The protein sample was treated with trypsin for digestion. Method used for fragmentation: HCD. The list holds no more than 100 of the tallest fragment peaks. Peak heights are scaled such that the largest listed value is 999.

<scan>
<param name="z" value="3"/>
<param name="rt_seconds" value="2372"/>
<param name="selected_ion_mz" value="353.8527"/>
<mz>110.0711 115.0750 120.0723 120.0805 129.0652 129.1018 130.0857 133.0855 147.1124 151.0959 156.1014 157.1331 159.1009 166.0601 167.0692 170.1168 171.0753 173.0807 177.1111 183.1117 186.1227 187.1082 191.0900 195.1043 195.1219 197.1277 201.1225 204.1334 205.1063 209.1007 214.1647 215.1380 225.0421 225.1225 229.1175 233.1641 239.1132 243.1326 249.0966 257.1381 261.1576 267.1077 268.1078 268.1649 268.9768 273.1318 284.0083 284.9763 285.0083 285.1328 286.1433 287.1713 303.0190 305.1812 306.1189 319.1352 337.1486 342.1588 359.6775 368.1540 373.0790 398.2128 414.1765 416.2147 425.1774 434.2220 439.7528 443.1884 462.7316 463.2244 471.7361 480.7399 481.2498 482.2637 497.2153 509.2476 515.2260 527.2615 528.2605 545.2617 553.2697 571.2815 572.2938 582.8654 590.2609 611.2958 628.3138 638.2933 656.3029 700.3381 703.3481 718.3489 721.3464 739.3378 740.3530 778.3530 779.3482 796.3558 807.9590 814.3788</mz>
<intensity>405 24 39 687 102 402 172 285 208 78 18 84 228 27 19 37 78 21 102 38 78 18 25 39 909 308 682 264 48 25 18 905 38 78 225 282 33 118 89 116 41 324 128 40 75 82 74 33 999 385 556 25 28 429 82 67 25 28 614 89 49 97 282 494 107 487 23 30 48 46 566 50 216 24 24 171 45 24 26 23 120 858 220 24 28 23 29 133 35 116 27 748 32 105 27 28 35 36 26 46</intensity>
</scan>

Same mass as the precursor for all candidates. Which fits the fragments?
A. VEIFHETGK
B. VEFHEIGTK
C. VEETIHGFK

A.

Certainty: almost certain
Peak annotations: immonium H = 110.07, immonium F = 120.08, y1-H2O = 129.10, y1-NH3 = 130.09, y1 = 147.11, y2-H2O = 186.12, y2-NH3 = 187.11, a2 = 201.12, y2 = 204.13, y4-NH3++ = 209.10, internal EI-CO = 215.14, internal EI-H2O = 225.12, b2 = 229.12, internal IF-CO = 233.16, internal HE-CO = 239.11, internal EI = 243.13, internal HE-H2O = 249.10, internal FH-CO = 257.14, internal IF = 261.16, internal HE = 267.11, internal FH = 285.13, y5++ = 286.14, y3-H2O = 287.17, y3 = 305.18, y6++ = 359.68, internal HET = 368.15, internal FHE = 414.18, y4-H2O = 416.21, internal HETG = 425.18, y4 = 434.22, y8-H2O++ = 471.74, y8++ = 480.74, internal FHET = 515.23, internal EIFH = 527.26, y5-H2O = 553.27, y5 = 571.28, y6-H2O = 700.34, y6 = 718.35